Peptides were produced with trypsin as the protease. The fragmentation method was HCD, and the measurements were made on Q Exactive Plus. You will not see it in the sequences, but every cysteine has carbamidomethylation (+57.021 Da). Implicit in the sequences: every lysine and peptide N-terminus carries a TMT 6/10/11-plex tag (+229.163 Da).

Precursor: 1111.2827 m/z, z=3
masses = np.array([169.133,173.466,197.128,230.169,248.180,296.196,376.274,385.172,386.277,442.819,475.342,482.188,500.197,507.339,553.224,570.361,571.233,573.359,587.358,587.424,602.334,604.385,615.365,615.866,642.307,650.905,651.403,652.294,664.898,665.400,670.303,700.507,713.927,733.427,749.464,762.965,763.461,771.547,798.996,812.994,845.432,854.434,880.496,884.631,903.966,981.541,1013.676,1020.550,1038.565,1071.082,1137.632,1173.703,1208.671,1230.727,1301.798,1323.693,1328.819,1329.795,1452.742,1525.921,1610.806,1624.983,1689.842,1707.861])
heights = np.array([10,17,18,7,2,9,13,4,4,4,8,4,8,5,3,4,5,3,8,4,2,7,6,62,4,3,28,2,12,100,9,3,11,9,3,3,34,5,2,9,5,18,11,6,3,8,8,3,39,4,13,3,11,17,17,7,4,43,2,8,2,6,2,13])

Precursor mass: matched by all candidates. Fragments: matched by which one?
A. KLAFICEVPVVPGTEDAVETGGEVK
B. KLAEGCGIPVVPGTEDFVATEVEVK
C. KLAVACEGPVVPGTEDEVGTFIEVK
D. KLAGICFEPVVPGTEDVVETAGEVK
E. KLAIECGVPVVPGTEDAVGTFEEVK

Result: E, KLAIECGVPVVPGTEDAVGTFEEVK.

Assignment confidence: near certain, 99%
Matched peaks: 376.274 = y(1); 475.342 = y(2); 604.385 = y(3); 733.427 = y(4); 880.496 = y(5); 981.541 = y(6); 1038.565 = y(7); 1137.632 = y(8); 1208.671 = y(9); 1323.693 = y(10); 1452.742 = y(11); 1610.806 = y(13); 1707.861 = y(14); 854.434 = y(14) 2+; 903.966 = y(15) 2+; 587.424 = b(1); 700.507 = b(2); 771.547 = b(3); 386.277 = b(3) 2+; 884.631 = b(4); 442.819 = b(4) 2+; 1013.676 = b(5); 507.339 = b(5) 2+; 1173.703 = b(6); 587.358 = b(6) 2+; 1230.727 = b(7); 615.866 = b(7) 2+; 1329.795 = b(8); 665.400 = b(8) 2+; 713.927 = b(9) 2+; 1525.921 = b(10); 763.461 = b(10) 2+; 1624.983 = b(11); 812.994 = b(11) 2+; 1020.550 = y(7)-H2O; 1689.842 = y(14)-H2O; 845.432 = y(14)-H2O 2+; 1301.798 = a(8); 169.133 = VP-CO internal; 197.128 = VP internal; 296.196 = VPV internal; 385.172 = PGTE internal; 500.197 = PGTED internal; 571.233 = PGTEDA internal; 230.169 = intact tag